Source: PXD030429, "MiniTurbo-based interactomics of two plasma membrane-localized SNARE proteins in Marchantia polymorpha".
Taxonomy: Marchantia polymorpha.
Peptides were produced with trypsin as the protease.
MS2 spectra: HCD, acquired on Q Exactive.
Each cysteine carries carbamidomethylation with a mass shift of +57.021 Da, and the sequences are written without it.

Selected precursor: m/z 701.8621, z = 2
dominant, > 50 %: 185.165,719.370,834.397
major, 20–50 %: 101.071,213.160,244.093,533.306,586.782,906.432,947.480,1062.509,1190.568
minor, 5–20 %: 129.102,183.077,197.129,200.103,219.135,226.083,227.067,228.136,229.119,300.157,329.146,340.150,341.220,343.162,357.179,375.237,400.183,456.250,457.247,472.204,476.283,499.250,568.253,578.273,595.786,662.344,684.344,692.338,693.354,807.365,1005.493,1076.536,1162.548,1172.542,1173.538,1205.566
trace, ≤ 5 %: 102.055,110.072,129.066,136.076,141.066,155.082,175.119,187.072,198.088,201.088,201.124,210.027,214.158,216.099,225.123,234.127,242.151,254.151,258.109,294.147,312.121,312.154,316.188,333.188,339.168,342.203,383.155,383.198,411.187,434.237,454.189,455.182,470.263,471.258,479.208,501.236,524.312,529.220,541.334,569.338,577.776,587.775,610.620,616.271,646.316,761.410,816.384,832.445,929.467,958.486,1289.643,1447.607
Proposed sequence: LVQDLDGEGTRTV, confident
Modifications: none
Bonds covered: 11 of 12
Source protein: dynamin GTPase (AXG93_1838s1110, A0A176WGT2)
Organism: Marchantia polymorpha
Observed mass: 1401.710 Da
Cleavage: one end was not made by the enzyme
Fragment annotation: {"y2 +TV": 219.14, "y3 +R": 375.24, "y4 +T": 476.28, "y5 +G": 533.31, "y6 +E": 662.34, "y7 +G": 719.37, "y8 +D": 834.40, "y9 +L": 947.48, "y10 +D": 1062.51, "y11 +Q": 1190.57, "y11^2+": 595.79, "y12 +V": 1289.64, "b2 +LV": 213.16, "b3 +Q": 341.22, "b4 +D": 456.25, "b5 +L": 569.34, "y2-H2O": 201.12, "y8-H2O": 816.38, "y9-H2O": 929.47, "y11-NH3": 1173.54, "y11-H2O^2+": 586.78, "a2": 185.17, "a5": 541.33, "parent-NH3^2+": 693.35, "int GE": 187.07, "int QD-CO": 216.10, "int VQ": 228.14, "int DL": 229.12, "int QD": 244.09, "int VQD": 343.16, "int QDL": 357.18, "int QDLD": 472.20, "immonium Q": 101.07, "immonium E": 102.06}